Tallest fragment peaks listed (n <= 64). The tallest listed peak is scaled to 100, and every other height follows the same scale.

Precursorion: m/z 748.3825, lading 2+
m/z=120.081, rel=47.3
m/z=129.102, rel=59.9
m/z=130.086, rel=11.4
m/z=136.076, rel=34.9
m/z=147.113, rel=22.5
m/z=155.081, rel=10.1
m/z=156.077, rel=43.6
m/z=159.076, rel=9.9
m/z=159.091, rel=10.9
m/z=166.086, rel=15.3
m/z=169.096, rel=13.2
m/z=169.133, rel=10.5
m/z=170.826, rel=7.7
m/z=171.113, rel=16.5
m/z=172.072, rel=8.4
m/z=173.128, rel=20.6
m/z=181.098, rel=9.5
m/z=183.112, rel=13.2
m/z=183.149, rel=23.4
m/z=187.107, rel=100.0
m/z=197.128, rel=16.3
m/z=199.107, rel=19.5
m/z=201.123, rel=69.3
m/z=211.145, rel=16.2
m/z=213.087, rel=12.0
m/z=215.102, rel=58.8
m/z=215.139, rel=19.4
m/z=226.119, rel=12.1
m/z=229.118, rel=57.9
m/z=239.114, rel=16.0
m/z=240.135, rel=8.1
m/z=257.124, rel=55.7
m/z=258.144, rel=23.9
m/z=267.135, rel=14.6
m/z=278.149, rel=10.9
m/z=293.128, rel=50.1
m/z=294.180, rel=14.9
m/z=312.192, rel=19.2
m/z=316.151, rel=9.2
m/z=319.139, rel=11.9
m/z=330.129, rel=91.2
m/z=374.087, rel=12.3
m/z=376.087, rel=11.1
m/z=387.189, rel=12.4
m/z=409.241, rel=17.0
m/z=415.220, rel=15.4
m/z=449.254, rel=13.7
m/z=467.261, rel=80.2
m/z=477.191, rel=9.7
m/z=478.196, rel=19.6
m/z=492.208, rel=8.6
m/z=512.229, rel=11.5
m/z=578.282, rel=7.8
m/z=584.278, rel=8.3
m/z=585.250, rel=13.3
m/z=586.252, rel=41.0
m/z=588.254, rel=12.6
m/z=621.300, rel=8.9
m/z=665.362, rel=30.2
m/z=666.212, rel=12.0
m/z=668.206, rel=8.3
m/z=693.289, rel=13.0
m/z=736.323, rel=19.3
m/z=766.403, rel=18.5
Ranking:
- DVDLSSLTPTPITH	99%
Mods: none
Monoisotopic mass: 1494.7566 Da
Explained intensity: 40%
Bonds covered: 7 of 13
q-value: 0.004
Measured neutral mass: 1494.750 Da
Residues whose order the peaks leave open: D1-V2, L4-L7, P9-T10, P11-I12
Fragment matches: 156.077 -> y1 | 187.107 -> a2 | 215.102 -> b2 | 239.114 -> y2-H2O | 257.124 -> y2 | 294.180 -> int LTP-H2O | 312.192 -> int LTP | 316.151 -> int DLS | 330.129 -> b3 | 409.241 -> int PTPI | 415.220 -> int VDLS | 449.254 -> y4-H2O | 467.261 -> y4 | 512.229 -> b5-H2O | 665.362 -> y6 | 766.403 -> y7

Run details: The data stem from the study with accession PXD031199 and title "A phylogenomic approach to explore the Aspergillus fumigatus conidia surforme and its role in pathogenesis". Sample details: material: conidial surface peptides (trypsin shaving); medium: potato dextrose agar. For digestion, trypsin was used. The instrument used was Q Exactive HF.